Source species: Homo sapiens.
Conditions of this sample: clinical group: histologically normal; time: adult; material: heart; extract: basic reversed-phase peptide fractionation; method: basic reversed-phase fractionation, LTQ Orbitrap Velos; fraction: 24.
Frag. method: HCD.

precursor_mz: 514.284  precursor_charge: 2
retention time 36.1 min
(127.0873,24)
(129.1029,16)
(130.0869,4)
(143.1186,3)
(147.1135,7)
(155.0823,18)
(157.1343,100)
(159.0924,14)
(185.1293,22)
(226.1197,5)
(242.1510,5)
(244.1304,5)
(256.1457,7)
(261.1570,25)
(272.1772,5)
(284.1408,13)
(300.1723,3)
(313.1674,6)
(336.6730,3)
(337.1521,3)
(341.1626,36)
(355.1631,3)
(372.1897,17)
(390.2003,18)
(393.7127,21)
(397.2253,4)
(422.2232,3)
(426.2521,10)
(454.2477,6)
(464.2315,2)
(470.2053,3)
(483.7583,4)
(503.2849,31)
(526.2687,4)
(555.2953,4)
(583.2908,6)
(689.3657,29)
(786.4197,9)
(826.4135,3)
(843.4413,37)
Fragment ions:
| m/z | ion |
|---|---|
| 147.1135 | y1 |
| 261.1570 | y2 |
| 390.2003 | y3 |
| 503.2849 | y4 |
| 689.3657 | y5 |
| 786.4197 | y6 |
| 393.7127 | y6²⁺ |
| 843.4413 | y7 |
| 422.2232 | y7²⁺ |
| 185.1293 | b2 |
| 242.1510 | b3 |
| 129.1029 | y1-H2O |
| 130.0869 | y1-NH3 |
| 244.1304 | y2-NH3 |
| 372.1897 | y3-H2O |
| 336.6730 | y5-NH3²⁺ |
| 826.4135 | y7-NH3 |
| 157.1343 | a2 |
| 127.0873 | internal GP-CO |
| 155.0823 | internal GP |
| 256.1457 | internal PW-CO |
| 272.1772 | internal WI-CO |
| 284.1408 | internal PW |
| 300.1723 | internal WI |
| 341.1626 | internal GPW |
| 397.2253 | internal PWI |
| 454.2477 | internal IGPW |
| 526.2687 | internal PWIQ[Deamidated] |
| 159.0924 | immonium W |
Likeliest peptide: AIGPWIQ[Deamidated]NK (0.98)
Explained intensity: 91%
Cleavages seen: 7 of 8
From protein: Alpha-actinin-2 (ACTN2, P35609)
Organism: Homo sapiens
Observed mass: 1026.553 Da